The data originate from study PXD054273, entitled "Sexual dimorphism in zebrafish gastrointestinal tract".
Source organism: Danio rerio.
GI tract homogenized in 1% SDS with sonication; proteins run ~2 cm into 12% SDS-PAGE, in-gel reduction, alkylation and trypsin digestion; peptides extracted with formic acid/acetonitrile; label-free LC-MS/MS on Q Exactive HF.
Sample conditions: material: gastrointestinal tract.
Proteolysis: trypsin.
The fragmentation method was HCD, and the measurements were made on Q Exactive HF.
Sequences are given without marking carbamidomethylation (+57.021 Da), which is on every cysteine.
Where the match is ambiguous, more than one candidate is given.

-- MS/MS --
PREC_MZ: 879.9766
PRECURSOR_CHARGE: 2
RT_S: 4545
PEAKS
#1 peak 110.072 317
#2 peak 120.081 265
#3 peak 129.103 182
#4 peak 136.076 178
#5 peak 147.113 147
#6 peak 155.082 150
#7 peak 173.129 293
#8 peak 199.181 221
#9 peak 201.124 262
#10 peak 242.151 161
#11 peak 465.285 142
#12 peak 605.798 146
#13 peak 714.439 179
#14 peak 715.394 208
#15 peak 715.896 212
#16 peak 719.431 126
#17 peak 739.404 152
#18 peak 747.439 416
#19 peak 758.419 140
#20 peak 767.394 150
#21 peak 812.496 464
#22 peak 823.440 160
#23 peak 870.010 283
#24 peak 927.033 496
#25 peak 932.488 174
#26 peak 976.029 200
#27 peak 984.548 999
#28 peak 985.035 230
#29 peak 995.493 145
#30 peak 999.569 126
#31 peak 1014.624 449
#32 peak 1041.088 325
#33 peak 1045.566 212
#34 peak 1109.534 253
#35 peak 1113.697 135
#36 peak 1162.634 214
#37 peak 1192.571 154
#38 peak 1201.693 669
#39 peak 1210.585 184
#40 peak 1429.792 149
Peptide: TVEPGIYFINHLLDK
Chance of being right: 0.85
Runners-up: none
Modified residues: none
Theoretical neutral mass: 1757.9352 Da
Precursor error: +1.9 ppm
Intensity explained: 27%
Bond coverage: 6 of 14
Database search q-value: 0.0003
Protein: Xaa-Pro dipeptidase (pepd, Q7SXT5)
Protein positions: 411-425
Specificity: one end was not made by the enzyme
Residues whose order the peaks leave open: T1-V2, P4-I6, F8-I9, N10-D14
Ions assigned:
m/z 110.072: imm(H)
m/z 173.129: a2
m/z 120.081: imm(F)
m/z 201.124: b2
m/z 1162.634: y9
m/z 715.896: y12++ isotope
m/z 715.394: y12++
m/z 129.103: y1-H2O
m/z 136.076: imm(Y)
m/z 739.404: y6
m/z 1429.792: y12
m/z 147.113: y1
m/z 999.569: y8